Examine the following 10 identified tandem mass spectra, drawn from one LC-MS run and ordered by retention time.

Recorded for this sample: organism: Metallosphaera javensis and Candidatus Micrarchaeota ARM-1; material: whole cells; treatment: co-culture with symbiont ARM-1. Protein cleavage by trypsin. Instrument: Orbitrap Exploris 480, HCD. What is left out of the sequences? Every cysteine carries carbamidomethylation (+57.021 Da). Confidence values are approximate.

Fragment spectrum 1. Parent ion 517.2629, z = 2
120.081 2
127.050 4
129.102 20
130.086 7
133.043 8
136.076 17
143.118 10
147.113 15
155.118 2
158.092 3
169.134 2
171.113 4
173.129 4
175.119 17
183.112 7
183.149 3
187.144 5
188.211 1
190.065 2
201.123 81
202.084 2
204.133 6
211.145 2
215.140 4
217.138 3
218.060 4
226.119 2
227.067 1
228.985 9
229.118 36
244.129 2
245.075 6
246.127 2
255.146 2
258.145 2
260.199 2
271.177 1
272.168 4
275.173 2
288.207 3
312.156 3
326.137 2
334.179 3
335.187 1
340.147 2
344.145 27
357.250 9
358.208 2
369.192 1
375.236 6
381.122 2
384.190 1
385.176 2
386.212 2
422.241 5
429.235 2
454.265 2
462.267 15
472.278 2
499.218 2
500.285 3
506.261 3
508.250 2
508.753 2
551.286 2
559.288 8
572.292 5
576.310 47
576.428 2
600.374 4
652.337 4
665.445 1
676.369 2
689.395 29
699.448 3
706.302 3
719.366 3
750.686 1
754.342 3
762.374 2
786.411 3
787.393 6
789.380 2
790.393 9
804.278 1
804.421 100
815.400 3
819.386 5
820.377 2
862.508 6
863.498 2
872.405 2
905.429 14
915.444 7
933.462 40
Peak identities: 120.08 imm. F; 158.09 y1-17; 175.12 y1; 226.12 b2-18; 244.13 b2; 255.15 y2-17; 272.17 y2; 369.19 y3-17; 386.21 y3; 508.25 parent-18(2+); 508.75 parent-17(2+); 572.29 y4; 719.37 y5; 790.39 y6; 905.43 y7
Possible sequences:
#1 KDAFWNPR - fairly confident
Share of listed intensity explained: 9% | Cleavages seen: 7 of 7

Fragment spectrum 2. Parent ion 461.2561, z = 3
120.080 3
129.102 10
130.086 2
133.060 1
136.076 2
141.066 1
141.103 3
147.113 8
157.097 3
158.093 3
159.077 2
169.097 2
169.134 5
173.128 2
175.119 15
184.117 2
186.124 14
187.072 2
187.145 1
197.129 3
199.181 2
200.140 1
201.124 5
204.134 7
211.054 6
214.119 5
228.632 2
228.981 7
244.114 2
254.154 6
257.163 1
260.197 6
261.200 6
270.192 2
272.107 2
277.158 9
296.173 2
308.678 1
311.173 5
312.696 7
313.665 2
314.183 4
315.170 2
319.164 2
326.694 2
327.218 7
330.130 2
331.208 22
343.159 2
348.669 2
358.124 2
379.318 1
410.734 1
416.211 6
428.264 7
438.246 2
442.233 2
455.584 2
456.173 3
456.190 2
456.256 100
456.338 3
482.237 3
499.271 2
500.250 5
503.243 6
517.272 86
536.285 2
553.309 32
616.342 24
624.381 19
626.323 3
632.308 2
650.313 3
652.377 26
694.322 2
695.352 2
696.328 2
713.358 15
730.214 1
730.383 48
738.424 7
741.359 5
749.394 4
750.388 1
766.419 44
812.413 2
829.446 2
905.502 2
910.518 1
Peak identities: 129.10 int VG-28; 157.10 int VG; 158.09 y1-17; 159.08 int GE-28; 169.13 int PV-28; 175.12 y1; 186.12 int VN-28; 187.07 int GE; 197.13 int PV; 214.12 int VN; 228.63 b4(2+); 257.16 y2-17; 270.19 b2; 277.16 b5(2+); 308.68 y6(2+); 311.17 int PVN; 314.18 y3-17; 326.69 b6(2+); 331.21 y3; 343.16 int VGEG; 428.26 a4; 438.25 b4-18; 455.58 parent-17(3+); 456.26 b4; 500.25 y5-17; 517.27 y5; 536.29 b5-17; 553.31 b5; 616.34 y6; 624.38 a6; 652.38 b6; 713.36 y7-17; 730.38 y7; 738.42 a7; 749.39 b7-17; 766.42 b7; 829.45 y8
Possible sequences:
#1 RLGEPVNVGEGVR - confident
Share of listed intensity explained: 77% | Cleavages seen: 8 of 12

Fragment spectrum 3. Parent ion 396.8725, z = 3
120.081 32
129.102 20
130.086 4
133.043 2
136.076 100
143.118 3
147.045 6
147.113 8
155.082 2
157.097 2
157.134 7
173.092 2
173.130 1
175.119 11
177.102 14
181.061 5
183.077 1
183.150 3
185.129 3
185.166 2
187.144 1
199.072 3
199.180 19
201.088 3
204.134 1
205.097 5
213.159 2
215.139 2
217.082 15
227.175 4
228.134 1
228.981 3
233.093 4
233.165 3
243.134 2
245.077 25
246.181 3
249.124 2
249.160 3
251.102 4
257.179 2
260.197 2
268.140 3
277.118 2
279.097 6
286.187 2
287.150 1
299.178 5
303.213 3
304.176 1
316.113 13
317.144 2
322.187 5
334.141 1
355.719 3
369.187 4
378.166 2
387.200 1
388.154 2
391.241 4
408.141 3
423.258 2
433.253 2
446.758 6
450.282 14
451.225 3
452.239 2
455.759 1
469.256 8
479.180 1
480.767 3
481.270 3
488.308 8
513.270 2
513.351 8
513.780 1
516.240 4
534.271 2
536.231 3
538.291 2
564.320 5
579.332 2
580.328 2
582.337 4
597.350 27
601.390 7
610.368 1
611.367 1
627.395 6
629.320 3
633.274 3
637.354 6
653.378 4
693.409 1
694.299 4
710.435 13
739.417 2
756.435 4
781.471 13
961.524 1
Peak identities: 120.08 imm. F; 129.10 y1-18; 130.09 y1-17; 136.08 imm. Y; 147.11 y1; 157.13 int AL-28; 173.09 int EA-28; 183.08 int EA-18; 185.13 int AL; 201.09 int EA; 217.08 int DE-28; 245.08 int DE; 251.10 a2; 279.10 b2; 286.19 y2-17; 299.18 y4(2+); 303.21 y2; 304.18 y7(3+); 316.11 int DEA; 355.72 y5(2+); 391.24 y6(2+); 408.14 b3; 433.25 y3-17; 446.76 y7-18(2+); 450.28 y3; 455.76 y7(2+); 479.18 b4; 513.27 y8(2+); 580.33 y4-17; 597.35 y4; 693.41 y5-17; 710.44 y5; 781.47 y6
Possible sequences:
#1 YDEALFFRK - confident
Share of listed intensity explained: 59% | Cleavages seen: 8 of 8

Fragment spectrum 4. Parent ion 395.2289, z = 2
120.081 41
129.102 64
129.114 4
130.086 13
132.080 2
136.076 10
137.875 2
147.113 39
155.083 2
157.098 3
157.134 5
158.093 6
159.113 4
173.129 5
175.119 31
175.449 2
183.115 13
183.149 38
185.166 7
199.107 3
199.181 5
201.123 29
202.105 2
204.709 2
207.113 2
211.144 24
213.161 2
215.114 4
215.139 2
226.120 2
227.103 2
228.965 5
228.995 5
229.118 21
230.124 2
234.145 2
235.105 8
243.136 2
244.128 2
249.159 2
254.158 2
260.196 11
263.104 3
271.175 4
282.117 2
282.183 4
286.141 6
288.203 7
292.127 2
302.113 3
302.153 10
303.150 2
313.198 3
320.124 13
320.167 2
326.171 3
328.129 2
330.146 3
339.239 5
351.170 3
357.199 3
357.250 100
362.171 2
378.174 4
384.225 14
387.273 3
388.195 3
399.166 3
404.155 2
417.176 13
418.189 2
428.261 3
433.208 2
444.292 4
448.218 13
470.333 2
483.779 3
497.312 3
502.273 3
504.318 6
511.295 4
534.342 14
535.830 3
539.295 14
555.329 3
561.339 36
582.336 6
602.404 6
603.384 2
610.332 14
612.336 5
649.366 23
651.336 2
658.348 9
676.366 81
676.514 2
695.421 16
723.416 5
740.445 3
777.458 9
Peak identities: 120.08 imm. F; 129.10 y1-18; 130.09 y1-17; 147.11 y1; 183.15 int PI-28; 201.12 a2; 211.14 int PI; 229.12 b2; 260.20 y2; 286.14 b3; 302.15 int GFP; 320.12 int DGF; 339.24 y3-18; 357.25 y3; 417.18 int DGFP; 433.21 b4; 504.32 y4; 561.34 y5; 676.37 y6
Possible sequences:
#1 IDGFPIK - confident
Share of listed intensity explained: 58% | Cleavages seen: 6 of 6

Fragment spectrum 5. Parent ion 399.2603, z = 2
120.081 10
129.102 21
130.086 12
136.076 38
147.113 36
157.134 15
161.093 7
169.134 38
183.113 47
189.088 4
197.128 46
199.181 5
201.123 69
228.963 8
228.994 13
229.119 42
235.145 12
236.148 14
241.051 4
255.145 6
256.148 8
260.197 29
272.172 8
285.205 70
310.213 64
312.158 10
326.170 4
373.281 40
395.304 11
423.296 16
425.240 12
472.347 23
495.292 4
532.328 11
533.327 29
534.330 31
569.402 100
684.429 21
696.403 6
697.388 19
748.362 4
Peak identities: 129.10 y1-18; 130.09 y1-17; 147.11 y1; 169.13 int PV-28; 197.13 int PV; 201.12 a2; 229.12 b2; 260.20 y2; 285.21 y5(2+); 310.21 int PVL; 326.17 b3; 373.28 y3; 423.30 int PVLL; 425.24 b4; 472.35 y4; 569.40 y5; 684.43 y6
Possible sequences:
#1 LDPVLLK - confident
Share of listed intensity explained: 67% | Cleavages seen: 6 of 6

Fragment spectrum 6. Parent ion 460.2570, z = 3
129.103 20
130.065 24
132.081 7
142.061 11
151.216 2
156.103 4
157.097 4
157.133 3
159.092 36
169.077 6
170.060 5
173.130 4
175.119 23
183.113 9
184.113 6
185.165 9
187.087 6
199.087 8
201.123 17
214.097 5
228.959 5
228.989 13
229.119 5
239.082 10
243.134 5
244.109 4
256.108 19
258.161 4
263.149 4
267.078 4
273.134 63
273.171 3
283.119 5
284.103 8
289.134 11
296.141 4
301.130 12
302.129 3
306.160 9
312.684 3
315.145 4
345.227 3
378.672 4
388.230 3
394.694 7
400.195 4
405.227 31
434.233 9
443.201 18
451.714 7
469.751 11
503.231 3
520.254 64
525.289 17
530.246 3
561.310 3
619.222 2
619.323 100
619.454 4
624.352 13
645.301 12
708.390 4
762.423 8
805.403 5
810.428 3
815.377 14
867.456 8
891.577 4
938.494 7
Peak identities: 159.09 imm. W; 175.12 y1; 201.12 a2; 229.12 b2; 263.15 y4(2+); 312.68 y5(2+); 315.15 int AGW; 388.23 y3; 434.23 y7(2+); 469.75 y8(2+); 525.29 y4; 624.35 y5; 810.43 y6; 867.46 y7; 938.49 y8
Possible sequences:
#1 EVVLAGWVHNVR - confident
Share of listed intensity explained: 21% | Cleavages seen: 8 of 11

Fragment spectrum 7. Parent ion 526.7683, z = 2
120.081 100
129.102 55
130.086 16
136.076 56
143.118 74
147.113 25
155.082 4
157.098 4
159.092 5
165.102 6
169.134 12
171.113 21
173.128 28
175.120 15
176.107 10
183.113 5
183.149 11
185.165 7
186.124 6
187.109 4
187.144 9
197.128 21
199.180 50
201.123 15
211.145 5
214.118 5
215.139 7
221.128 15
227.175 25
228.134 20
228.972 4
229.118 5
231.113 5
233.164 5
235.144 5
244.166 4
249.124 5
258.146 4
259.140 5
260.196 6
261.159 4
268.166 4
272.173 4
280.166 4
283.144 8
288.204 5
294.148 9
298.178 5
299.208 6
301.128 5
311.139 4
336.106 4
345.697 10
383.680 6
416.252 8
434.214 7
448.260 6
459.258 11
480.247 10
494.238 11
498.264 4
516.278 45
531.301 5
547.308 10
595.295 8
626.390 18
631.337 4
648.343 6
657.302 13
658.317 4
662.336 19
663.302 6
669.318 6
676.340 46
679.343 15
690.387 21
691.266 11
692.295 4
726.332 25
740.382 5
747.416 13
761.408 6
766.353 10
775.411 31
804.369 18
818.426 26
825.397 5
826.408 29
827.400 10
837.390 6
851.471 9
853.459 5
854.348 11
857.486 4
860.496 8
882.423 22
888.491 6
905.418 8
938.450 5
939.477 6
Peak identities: 129.10 y1-18; 130.09 y1-17; 143.12 a2; 147.11 y1; 171.11 b2; 228.13 b3; 260.20 y2; 448.26 y4; 498.26 y9(2+); 595.30 y5; 662.34 y6-64; 726.33 y6; 761.41 y7-64; 818.43 y8-64; 825.40 y7; 882.42 y8
Possible sequences:
#1 GLGVMM[Oxidation]GMLK - fairly confident
Share of listed intensity explained: 26% | Cleavages seen: 8 of 9

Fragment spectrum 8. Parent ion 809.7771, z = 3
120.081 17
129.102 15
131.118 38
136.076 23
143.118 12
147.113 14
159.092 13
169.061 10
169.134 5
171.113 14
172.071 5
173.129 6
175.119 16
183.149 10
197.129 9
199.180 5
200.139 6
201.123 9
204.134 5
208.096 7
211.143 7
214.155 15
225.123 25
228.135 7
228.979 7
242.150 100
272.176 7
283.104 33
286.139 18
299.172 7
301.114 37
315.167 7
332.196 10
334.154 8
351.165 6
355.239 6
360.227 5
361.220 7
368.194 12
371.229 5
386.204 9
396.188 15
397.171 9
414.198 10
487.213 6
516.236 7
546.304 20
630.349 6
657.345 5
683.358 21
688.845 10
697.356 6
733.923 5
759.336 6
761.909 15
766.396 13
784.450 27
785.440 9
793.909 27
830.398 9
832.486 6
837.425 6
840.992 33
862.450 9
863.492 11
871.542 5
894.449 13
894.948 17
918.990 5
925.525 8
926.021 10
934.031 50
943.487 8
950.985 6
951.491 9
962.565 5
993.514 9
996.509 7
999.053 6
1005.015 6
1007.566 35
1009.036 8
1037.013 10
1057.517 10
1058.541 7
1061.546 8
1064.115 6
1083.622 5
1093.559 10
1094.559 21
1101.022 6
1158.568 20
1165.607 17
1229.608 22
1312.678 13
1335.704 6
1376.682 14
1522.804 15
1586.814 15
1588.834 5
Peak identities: 120.08 imm. F; 129.10 y1-18; 147.11 y1; 159.09 imm. W; 169.06 b2-18; 200.14 y2-18; 201.12 y2-17; 283.10 b3-18; 299.17 int LNA; 301.11 b3; 315.17 y3-17; 332.20 y3; 386.20 a4; 396.19 b4-18; 397.17 b4-17; 414.20 b4; 733.92 y13(2+); 784.45 y14(2+); 832.49 y15-17(2+); 840.99 y15(2+); 871.54 y8; 925.53 y16-17(2+); 926.02 y16-17(2+)+i; 934.03 y16(2+); 999.05 y17-17(2+); 1007.57 y17(2+); 1064.12 y18(2+); 1083.62 y10
Possible sequences:
#1 EGNLFWITLNRPDKLNALNAK - confident
Share of listed intensity explained: 32% | Cleavages seen: 10 of 20

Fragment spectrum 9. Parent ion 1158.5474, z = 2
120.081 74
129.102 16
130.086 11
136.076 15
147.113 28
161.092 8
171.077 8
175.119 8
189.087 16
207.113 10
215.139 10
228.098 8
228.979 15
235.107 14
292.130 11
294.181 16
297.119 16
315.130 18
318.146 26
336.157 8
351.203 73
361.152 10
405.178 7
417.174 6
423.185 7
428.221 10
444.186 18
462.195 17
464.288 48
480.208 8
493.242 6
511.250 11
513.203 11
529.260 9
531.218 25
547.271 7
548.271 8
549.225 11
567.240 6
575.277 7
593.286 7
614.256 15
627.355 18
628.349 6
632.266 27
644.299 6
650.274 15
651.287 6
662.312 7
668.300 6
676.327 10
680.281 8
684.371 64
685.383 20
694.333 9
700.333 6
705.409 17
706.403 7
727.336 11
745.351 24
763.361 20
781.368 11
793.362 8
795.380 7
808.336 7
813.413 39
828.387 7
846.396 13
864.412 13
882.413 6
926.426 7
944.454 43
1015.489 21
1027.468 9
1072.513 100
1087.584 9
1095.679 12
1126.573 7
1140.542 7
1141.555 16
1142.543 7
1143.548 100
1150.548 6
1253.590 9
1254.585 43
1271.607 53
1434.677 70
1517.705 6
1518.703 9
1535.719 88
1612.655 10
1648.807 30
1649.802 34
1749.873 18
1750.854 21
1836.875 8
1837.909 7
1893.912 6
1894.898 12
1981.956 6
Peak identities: 120.08 imm. F; 129.10 y1-18; 130.09 y1-17; 136.08 imm. Y; 147.11 y1; 161.09 a2; 171.08 b2-18; 189.09 b2; 207.11 int SF-28; 215.14 int TL; 235.11 int SF; 292.13 int YQ; 294.18 y2; 318.15 b3-18; 336.16 b3; 351.20 y3; 405.18 b4-18; 423.19 b4; 462.20 b5-18; 464.29 y4; 480.21 b5; 549.23 b6-18; 567.24 b6; 627.36 y5; 650.27 b7-18; 684.37 y6; 763.36 b8-18; 781.37 b8; 813.41 y7; 864.41 b9-18; 882.41 b9; 944.45 y8; 1015.49 y9; 1027.47 b10-18; 1072.51 y10; 1143.55 y11; 1253.59 y12-18; 1254.59 y12-17; 1271.61 y12; 1434.68 y13; 1517.71 y14-18; 1518.70 y14-17; 1535.72 y14; 1648.81 y15; 1649.80 y15+i; 1749.87 y16; 1836.88 y17; 1893.91 y18
Possible sequences:
#1 TSFSGSTLTYQAGAMEGYIGFK - confident
Share of listed intensity explained: 70% | Cleavages seen: 20 of 21

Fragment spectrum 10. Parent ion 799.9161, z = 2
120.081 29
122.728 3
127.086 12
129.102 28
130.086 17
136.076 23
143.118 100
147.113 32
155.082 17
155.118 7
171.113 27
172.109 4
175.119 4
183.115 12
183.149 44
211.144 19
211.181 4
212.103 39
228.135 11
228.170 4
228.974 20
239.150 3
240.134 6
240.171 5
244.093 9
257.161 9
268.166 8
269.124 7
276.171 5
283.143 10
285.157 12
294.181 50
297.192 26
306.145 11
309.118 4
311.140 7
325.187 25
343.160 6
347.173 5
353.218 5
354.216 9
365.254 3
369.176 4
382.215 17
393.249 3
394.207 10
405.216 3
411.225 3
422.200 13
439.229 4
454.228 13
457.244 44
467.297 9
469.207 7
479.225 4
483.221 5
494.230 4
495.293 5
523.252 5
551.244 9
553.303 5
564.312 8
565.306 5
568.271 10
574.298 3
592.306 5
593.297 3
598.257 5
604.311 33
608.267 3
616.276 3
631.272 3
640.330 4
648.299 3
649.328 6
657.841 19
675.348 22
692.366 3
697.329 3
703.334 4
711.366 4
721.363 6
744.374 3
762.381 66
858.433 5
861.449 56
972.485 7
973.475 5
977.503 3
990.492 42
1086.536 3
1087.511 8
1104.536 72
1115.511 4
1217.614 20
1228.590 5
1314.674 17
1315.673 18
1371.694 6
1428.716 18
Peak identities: 120.08 imm. F; 127.09 int GP-28; 129.10 y1-18; 130.09 y1-17; 136.08 imm. Y; 143.12 a2; 147.11 y1; 155.08 int GP; 171.11 b2; 183.15 int PL-28; 211.14 int PL; 212.10 int GGP; 228.14 b3; 244.09 int NE; 257.16 a4; 268.17 int GPL; 276.17 y2-18; 283.14 int FY-28; 285.16 b4; 294.18 y2; 306.15 int SAF; 311.14 int FY; 325.19 int PLN; 343.16 int NEV; 405.22 int VSAF; 454.23 int PLNE; 457.24 y3; 467.30 a6; 469.21 int SAFY; 495.29 b6; 592.31 b7-17; 604.31 y4; 640.33 int PLNEVS; 649.33 y11-17(2+); 657.84 y11(2+); 675.35 y5; 744.37 y6-18; 762.38 y6; 861.45 y7; 972.49 y8-18; 973.48 y8-17; 977.50 b11-18; 990.49 y8; 1086.54 y9-18; 1087.51 y9-17; 1104.54 y9; 1217.61 y10; 1314.67 y11; 1315.67 y11+i; 1371.69 y12; 1428.72 y13
Possible sequences:
#1 GIGGPLNEVSAFYFK - confident
Share of listed intensity explained: 78% | Cleavages seen: 13 of 14